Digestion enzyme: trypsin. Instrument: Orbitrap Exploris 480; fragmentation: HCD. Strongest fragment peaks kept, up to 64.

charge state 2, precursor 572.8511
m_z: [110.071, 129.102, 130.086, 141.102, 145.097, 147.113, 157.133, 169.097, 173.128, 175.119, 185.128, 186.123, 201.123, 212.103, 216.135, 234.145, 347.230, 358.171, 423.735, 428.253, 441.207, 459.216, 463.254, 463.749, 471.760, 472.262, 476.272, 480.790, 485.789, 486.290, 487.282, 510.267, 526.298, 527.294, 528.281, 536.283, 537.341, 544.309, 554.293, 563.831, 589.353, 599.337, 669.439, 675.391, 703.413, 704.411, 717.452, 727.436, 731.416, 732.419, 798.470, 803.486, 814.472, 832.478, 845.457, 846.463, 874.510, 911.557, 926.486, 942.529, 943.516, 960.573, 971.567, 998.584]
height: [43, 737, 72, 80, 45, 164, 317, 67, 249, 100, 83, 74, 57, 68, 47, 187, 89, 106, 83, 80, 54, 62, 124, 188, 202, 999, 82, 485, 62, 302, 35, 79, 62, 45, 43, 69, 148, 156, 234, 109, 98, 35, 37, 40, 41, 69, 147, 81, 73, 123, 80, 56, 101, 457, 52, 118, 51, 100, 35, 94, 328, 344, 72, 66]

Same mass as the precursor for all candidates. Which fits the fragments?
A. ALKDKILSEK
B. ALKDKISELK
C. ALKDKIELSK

ALKDKIELSK, labeled C. b and y ions with a match: 12 for A, 12 for B and 14 for C.

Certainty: 99%
Fragment ions: 147.113 y1+, 234.145 y2+, 347.230 y3+, 476.272 y4+, 589.353 y5+, 717.452 y6+, 832.478 y7+, 960.573 y8+, 480.790 y8++, 185.128 b2+, 428.253 b4+, 798.470 b7+, 911.557 b8+, 998.584 b9+, 129.102 y1-H2O+, 130.086 y1-NH3+, 216.135 y2-H2O+, 814.472 y7-H2O+, 157.133 a2+